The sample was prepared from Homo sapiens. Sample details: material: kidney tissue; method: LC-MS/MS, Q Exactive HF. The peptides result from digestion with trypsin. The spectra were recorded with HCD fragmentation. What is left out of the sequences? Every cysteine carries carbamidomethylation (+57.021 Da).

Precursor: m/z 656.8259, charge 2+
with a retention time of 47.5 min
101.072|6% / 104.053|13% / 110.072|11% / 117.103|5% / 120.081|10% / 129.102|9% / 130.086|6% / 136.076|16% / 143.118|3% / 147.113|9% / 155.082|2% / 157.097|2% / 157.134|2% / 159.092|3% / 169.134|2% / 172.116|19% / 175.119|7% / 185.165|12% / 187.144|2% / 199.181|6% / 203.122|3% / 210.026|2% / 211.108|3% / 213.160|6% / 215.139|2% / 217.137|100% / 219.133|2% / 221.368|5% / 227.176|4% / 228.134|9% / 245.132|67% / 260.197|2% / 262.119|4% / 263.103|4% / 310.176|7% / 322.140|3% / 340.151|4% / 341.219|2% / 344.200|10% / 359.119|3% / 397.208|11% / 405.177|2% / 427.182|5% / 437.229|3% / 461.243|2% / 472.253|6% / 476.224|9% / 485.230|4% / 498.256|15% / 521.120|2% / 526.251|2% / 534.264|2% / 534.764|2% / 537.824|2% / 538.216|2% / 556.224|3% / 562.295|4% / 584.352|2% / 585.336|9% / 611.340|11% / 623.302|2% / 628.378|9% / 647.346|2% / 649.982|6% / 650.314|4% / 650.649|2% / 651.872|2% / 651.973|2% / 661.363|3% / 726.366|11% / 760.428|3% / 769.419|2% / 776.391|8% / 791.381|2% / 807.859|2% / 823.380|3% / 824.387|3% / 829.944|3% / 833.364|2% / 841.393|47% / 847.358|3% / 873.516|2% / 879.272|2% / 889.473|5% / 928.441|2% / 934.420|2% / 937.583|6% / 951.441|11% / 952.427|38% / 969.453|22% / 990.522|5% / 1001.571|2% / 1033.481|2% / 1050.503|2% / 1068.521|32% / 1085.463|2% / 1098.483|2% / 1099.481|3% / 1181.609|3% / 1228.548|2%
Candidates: {"MLVQN[Deamidated]DITSYK": 0.99}
PTMs: deamidation on N5
Share of listed intensity explained: 67%
Cleavages seen: 10 of 10
Protein's organism: Homo sapiens
Precursor neutral mass: 1311.637 Da
Peak labels: Imm-Q 101.072; Imm-M 104.053; y1-H2O 129.102; y1-NH3 130.086; Imm-Y 136.076; y1 147.113; LV-CO internal 185.165; IT-CO internal 187.144; LV internal 213.160; IT internal 215.139; a2 217.137; VQ internal 228.134; b2 245.132; y2 310.176; LVQ internal 341.219; b3 344.200; QN[Deamidated]D internal 359.119; y3 397.208; y8-H2O^2 476.224; y8^2 485.230; y4 498.256; y9-NH3^2 526.251; y9^2 534.764; y5 611.340; y6 726.366; y7-H2O 823.380; y7 841.393; y8-H2O 951.441; y8-NH3 952.427; y8 969.453; y9-H2O 1050.503; y9 1068.521; y10 1181.609